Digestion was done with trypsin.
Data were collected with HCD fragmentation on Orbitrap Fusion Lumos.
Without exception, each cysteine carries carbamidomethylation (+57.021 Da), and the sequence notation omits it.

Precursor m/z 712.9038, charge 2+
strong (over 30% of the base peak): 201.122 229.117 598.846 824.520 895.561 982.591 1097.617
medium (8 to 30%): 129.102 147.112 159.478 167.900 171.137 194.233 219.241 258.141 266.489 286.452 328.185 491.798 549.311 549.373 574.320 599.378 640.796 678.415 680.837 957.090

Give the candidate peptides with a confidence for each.
DLVDSAPKPLLEK, secure, 99%

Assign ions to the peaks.
y7 824.520
b2 229.117
a2 201.122
y10 1097.617
y11++ 598.846
y9 982.591
y8 895.561
y5 599.378
b3 328.185
PKPLL internal 549.373
y10++ 549.311
y9++ 491.798
PKPLLE internal 678.415
y1-H2O 129.102
y1 147.112
y2-H2O 258.141

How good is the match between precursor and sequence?
m/z calculated: 712.9034. Resulting error: +0.6 ppm.

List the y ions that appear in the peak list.
y1, y5, y7, y8, y9, y10 and y11.

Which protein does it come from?
Large ribosomal subunit protein bL12 (rplL, I7G5C1), residues 95 to 107.

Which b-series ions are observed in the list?
b2 and b3.